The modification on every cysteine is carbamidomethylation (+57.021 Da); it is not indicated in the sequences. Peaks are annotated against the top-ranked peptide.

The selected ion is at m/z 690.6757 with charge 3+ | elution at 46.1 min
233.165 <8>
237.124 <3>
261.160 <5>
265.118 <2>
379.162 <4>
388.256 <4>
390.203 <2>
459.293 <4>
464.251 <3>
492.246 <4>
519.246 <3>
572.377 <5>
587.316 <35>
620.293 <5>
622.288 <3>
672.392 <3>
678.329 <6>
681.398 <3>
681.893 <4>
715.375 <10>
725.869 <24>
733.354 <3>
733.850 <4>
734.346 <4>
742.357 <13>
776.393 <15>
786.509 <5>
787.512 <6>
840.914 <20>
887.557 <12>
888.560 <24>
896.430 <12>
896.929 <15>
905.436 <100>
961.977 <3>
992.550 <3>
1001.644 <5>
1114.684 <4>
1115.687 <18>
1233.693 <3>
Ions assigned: y5 587.316; y6 +Q 715.375; y12++ 725.869; y13++ +T 776.393; y14++ +E 840.914; y15++ +E 905.436; y16++ +I 961.977; b2 +FI 261.160; b3 +E 390.203; b4 +E 519.246; b5 +T 620.293; y4-NH3++ 237.124; y15-H2O++ 896.430; y15-NH3++ 896.929; a2 233.165; internal E[+21.9819]L 265.118
Rank 1: FIEETPELFNIQPSLDR, carrying a sodium ion in place of a proton (+21.982 Da) at an undetermined site (confidence 40%)
Precursor neutral mass: 2069.005 Da

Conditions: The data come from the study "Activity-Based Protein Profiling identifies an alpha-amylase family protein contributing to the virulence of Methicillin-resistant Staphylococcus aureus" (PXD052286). Sample: Staphylococcus aureus. Sample conditions: strain: USA300 JE2; material: cells; medium: tryptic soy agar with 100 mM MgCl2; time: 24 h growth; extract: streptavidin enrichment of probe-labelled proteins. Enzymatic digestion was performed using trypsin. Acquired on LTQ Orbitrap with CID.